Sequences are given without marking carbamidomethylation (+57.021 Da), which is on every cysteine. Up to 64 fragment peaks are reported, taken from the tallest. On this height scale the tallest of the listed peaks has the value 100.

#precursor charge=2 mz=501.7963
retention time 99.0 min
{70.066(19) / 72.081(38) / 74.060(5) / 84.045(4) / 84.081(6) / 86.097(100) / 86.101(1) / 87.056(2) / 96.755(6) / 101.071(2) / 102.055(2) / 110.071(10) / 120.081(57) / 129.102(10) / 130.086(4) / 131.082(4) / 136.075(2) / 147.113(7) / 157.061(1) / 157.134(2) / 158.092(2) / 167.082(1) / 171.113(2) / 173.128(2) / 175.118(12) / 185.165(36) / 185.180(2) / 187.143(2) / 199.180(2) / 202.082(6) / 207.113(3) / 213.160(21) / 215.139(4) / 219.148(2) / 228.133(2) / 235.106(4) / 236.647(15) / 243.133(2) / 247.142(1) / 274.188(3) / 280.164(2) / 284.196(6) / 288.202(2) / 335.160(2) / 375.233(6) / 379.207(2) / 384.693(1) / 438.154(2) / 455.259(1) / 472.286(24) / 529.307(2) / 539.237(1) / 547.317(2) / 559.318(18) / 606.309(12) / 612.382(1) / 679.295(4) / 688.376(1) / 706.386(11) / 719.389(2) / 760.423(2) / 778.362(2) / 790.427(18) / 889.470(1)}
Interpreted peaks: y1 +K (147.113) | y6 (606.309) | y7 +I (719.389) | y8 +A (790.427) | b2 +IV (213.160) | b3 +A (284.196) | y1-H2O (129.102) | y1-NH3 (130.086) | a2 (185.165) | internal-VA (171.113) | imm. V (72.081) | imm. E-H2O (84.045) | imm. K-NH3 (84.081) | imm. L/I (86.097) | imm. E (102.055)
Match: IVAIGSSVEK - good
Modifications: none
Monoisotopic mass: 1001.5757 Da
Error: +2.3 ppm
Intensity explained: 51%
Probably mixed in: IQHCGTVFSPTVR, 3+, precursor 501.26. Ions: y1 (175.118) | y2 (274.188) | y3 (375.233) | b3 (379.207) | y4 (472.286) | b4 (539.237) | y5 (559.318) | y6 (706.386)

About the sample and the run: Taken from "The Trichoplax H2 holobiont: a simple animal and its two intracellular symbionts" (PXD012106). Origin (species): Trichoplax sp. H2. Sample conditions: material: whole animals. enzyme=trypsin. Spectra were acquired by HCD fragmentation; the instrument was Q Exactive.